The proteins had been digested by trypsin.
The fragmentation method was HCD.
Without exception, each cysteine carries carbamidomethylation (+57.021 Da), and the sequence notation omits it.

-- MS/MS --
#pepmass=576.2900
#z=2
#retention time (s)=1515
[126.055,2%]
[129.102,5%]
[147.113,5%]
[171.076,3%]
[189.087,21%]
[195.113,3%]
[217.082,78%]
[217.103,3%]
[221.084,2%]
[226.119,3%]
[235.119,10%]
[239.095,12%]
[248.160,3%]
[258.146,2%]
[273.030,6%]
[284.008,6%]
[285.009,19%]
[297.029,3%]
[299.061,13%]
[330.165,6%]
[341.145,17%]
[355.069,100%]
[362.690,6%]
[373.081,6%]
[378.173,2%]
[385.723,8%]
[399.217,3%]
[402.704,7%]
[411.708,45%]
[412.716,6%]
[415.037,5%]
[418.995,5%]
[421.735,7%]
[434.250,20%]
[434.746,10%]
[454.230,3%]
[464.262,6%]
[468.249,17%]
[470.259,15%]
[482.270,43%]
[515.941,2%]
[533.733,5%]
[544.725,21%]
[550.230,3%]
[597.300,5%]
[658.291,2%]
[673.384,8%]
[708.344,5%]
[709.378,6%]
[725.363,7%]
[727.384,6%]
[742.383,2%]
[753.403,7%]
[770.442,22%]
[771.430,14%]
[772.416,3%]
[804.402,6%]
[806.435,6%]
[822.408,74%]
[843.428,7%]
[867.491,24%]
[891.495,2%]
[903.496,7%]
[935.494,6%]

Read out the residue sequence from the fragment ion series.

The uncharged mass of the precursor at m/z 576.2900 (2+) is 1150.565 Da.

Beginning at water plus a proton (19.018), read the y ions from the C-terminus:
y1 147.113: +128.095 = K
y2 248.160: +101.047 = T
y4 482.270: +234.110 = a gap that may be A + Y, or F + S, or H + P (this step gives no order)
y5 597.300: +115.030 = D
y6 725.363: +128.063 = Q
y7 822.408: +97.045 = P
y8 935.494: +113.086 = L/I
Difference between MH+ and the last y ion: 216.08 = a gap that may be D + T, or E + S (this step gives no order)

b-ion series, N-terminus onward, starting at 1.007 (a proton):
b2 217.082: +216.075 = a gap that may be D + T, or E + S (this step gives no order)
b3 330.165: +113.083 = L/I

So far the sequence reads (216.075 Da)LPQD(234.110 Da)TK, with masses in place of the unread parts. I and L are not distinguished.

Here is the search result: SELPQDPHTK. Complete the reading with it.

216.075 = SE (calculated 216.075)
234.110 = PH (calculated 234.112)
Calculated mass 1150.562 Da; observed 1150.565 Da.

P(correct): 0.99
Fragment assignments: 147.113 (y1); 248.160 (y2); 482.270 (y4); 597.300 (y5); 725.363 (y6); 822.408 (y7); 411.708 (y7^2); 935.494 (y8); 468.249 (y8^2); 217.082 (b2); 330.165 (b3); 129.102 (y1-18); 464.262 (y4-18); 804.402 (y7-18); 402.704 (y7-18^2); 189.087 (a2); 226.119 (int. PQ); 235.119 (int. PH); 341.145 (int. PQD); 454.230 (int. LPQD)